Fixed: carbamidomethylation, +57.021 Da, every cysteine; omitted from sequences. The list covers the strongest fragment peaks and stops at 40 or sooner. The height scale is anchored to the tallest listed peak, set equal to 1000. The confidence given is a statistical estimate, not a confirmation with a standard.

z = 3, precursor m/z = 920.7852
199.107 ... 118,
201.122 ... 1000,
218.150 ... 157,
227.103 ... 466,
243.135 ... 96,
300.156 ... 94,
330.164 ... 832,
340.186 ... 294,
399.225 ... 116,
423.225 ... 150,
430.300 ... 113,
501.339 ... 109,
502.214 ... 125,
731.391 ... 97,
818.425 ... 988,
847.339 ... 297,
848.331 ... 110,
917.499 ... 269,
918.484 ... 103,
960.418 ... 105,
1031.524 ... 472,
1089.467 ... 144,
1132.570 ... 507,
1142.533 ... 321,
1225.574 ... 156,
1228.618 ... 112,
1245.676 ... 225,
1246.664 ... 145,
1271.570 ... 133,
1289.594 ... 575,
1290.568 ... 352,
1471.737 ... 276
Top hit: SLEIGVYHNEM(ox)PELTNVSDDALVAK
Confidence: 99%
Modifications: oxidation on M11; Precursor error: +0.5 ppm; Share of listed intensity explained: 83%; Backbone bonds with an ion: 13 of 24; Protein: Carbamoyl phosphate synthase large chain (carB, Q8DUP3); Location: 399-423; Taxon: Streptococcus mutans; Precursor neutral mass: 2759.334 Da
Ion assignments: 199.107 (int PE-CO) | 201.122 (b2+) | 218.150 (y2+) | 227.103 (int PE) | 243.135 (int LE) | 300.156 (int EIG) | 330.164 (b3+) | 340.186 (int PEL) | 399.225 (int EIGV) | 430.300 (y4+) | 501.339 (y5+) | 731.391 (y7+) | 818.425 (y8+) | 917.499 (y9+) | 1031.524 (y10+) | 1132.570 (y11+) | 1142.533 (b10+) | 1225.574 (b11-CH4SO+) | 1228.618 (y12-NH3+) | 1245.676 (y12+) | 1271.570 (b11-H2O+) | 1289.594 (b11+) | 1471.737 (y14+)

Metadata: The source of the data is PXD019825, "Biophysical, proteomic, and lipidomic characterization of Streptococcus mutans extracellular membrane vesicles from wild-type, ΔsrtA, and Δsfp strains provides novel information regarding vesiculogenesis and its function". The sample originates from Streptococcus mutans serotype C. Conditions of this sample: material: cytoplasmic membrane; medium: Terleckyj defined medium; genotype: srtA deletion. Enzyme used for proteolysis: trypsin. Instrument: Q Exactive HF.